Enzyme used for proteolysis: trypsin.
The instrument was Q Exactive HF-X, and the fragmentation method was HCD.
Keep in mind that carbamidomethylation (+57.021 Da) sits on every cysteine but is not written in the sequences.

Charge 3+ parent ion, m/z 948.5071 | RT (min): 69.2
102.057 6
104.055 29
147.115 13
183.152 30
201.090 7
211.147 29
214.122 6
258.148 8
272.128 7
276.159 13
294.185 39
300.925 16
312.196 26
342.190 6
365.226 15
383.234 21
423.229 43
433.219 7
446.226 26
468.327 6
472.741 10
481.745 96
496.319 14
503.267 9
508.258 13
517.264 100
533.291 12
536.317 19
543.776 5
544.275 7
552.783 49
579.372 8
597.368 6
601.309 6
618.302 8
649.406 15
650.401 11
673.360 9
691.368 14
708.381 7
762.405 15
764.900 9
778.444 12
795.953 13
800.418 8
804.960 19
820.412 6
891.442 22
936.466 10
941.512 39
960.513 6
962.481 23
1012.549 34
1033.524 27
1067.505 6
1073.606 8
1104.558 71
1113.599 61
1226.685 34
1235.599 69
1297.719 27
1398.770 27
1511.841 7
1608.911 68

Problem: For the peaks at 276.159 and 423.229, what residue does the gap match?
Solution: The interval measures 147.070 and matches phenylalanine (F), residue mass 147.068.

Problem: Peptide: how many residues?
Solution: It has 27 residues.

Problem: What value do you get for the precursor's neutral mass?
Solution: M = (m/z − 1.00728) × 3 = 2842.499 Da.

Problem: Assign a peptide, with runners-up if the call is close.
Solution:
  APHNISAAEAAAMPLTALTAYELLFEK	firm, 99%

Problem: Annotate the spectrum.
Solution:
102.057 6 imm(E)
104.055 29 imm(M)
147.115 13 y1
183.152 30 int(PL-CO)
201.090 7 int(AE)
211.147 29 int(PL)
214.122 6 int(AAA)
258.148 8 y2-H2O
272.128 7 int(AAE)
276.159 13 y2
294.185 39 int(PLT-H2O)
300.925 16 n/a
312.196 26 int(PLT)
342.190 6 int(MPL)
365.226 15 n/a
383.234 21 int(PLTA)
423.229 43 y3
433.219 7 n/a
446.226 26 b9(2+)
468.327 6 n/a
472.741 10 b10-H2O(2+)
481.745 96 b10(2+)
496.319 14 int(PLTAL)
503.267 9 n/a
508.258 13 b11-H2O(2+)
517.264 100 b11(2+)
533.291 12 b5
536.317 19 y4
543.776 5 b12-H2O(2+)
544.275 7 b12-NH3(2+)
552.783 49 b12(2+)
579.372 8 n/a
597.368 6 int(PLTALT)
601.309 6 n/a
618.302 8 b13(2+)
649.406 15 y5
650.401 11 n/a
673.360 9 n/a
691.368 14 b7
708.381 7 n/a
762.405 15 b8
764.900 9 b16-H2O(2+)
778.444 12 y6
795.953 13 y14-H2O(2+)
800.418 8 b17-H2O(2+)
804.960 19 y14(2+)
820.412 6 n/a
891.442 22 b9
936.466 10 n/a
941.512 39 y7
960.513 6 n/a
962.481 23 b10
1012.549 34 y8
1033.524 27 b11
1067.505 6 n/a
1073.606 8 n/a
1104.558 71 b12
1113.599 61 y9
1226.685 34 y10
1235.599 69 b13
1297.719 27 y11
1398.770 27 y12
1511.841 7 n/a
1608.911 68 y14

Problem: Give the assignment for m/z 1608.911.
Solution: Ion y14 is the peak at m/z 1608.911: the last 14 residues (PLTALTAYELLFEK), charge 1+.

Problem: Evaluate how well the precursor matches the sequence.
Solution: The m/z calculates to 948.4931, so the error is +14.7 ppm.

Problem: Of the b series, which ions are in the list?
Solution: b5, b7, b8, b9, b10, b11, b12 and b13.

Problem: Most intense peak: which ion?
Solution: m/z 517.264 is identified as b11(2+), representing the first 11 residues (APHNISAAEAA), charge 2+.